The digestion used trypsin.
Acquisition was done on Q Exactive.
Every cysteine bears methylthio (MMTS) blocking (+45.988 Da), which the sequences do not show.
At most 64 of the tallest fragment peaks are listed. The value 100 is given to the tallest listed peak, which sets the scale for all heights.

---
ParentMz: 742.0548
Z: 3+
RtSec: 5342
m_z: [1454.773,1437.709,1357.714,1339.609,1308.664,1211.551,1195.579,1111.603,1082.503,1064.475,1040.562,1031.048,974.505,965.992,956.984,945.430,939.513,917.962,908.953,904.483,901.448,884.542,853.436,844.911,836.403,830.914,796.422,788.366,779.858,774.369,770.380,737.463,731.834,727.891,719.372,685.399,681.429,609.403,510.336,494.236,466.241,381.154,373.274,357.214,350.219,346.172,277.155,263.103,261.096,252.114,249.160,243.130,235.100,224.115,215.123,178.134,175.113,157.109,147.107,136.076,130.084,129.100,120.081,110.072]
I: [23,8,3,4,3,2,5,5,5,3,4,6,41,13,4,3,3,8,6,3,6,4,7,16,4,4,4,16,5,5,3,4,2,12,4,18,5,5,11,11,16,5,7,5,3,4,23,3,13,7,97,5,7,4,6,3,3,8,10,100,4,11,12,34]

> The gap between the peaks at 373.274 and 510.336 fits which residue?
The difference is 137.062, which corresponds to histidine (H), residue mass 137.059.

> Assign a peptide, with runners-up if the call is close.
YILENHPGTNSNFQVHLLK
Posterior probability: 0.99

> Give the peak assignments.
{"imm(H)": 110.072, "imm(F)": 120.081, "y1-NH3": 130.084, "imm(Y)": 136.076, "a2": 249.160, "b2": 277.155, "int VHL": 350.219, "y3": 373.274, "int ENH": 381.154, "int LENH": 494.236, "y4": 510.336, "y5": 609.403, "y13-NH3++": 719.372, "y13++": 727.891, "y6": 737.463, "b6": 770.380, "y14++": 796.422, "y15++": 853.436, "y7": 884.542, "y16-H2O++": 908.953, "y16++": 917.962, "y17-NH3++": 965.992, "y17++": 974.505, "y18++": 1031.048, "y12": 1357.714, "y13": 1454.773}
Probably mixed in: MEIATEEPLNPIK, 2+, precursor 742.89. Ions: y6 681.429, y8 939.513, y9 1040.562, y10 1111.603